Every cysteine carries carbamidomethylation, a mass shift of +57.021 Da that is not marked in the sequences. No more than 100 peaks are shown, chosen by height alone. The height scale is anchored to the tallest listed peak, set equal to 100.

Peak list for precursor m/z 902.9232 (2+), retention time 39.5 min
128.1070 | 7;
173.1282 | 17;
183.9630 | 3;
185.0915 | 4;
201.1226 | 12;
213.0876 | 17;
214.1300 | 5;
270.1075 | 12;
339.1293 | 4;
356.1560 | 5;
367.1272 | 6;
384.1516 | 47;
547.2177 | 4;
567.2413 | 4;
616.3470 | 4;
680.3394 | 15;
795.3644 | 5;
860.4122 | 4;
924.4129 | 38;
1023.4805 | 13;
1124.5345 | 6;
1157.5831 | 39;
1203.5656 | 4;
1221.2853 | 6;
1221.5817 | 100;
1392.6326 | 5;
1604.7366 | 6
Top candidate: VTPDGNPTVEDVM(+15.99)SATR (99%)
Modifications: oxidation on M13; Calculated mass: 1803.8309 Da; Matched intensity: 90%; Bonds covered: 8 of 16; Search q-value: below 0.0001; Protein: Glutamyl-tRNA(Gln) amidotransferase subunit A (gatA, A0AAD3X4W2); Neutral mass: 1803.832 Da
Matched peaks:
m/z 1221.5817: y11
m/z 384.1516: internal PDGN
m/z 1157.5831: y11-CH4SO
m/z 924.4129: y8
m/z 173.1282: a2
m/z 213.0876: internal PD
m/z 680.3394: y6
m/z 1023.4805: y9
m/z 270.1075: internal PDG
m/z 201.1226: b2
m/z 1604.7366: y15
m/z 1124.5345: y10
m/z 795.3644: y7
m/z 1392.6326: y13
m/z 1203.5656: y11-H2O
m/z 860.4122: y8-CH4SO
m/z 616.3470: y6-CH4SO
m/z 567.2413: b6-NH3
m/z 185.0915: internal PD-CO

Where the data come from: The sample was sourced from Microbacterium sp. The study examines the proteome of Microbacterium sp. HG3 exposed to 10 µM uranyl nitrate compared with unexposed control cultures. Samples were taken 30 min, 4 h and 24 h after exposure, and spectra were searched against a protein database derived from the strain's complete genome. The digestion used trypsin. The spectra were recorded on Q Exactive HF.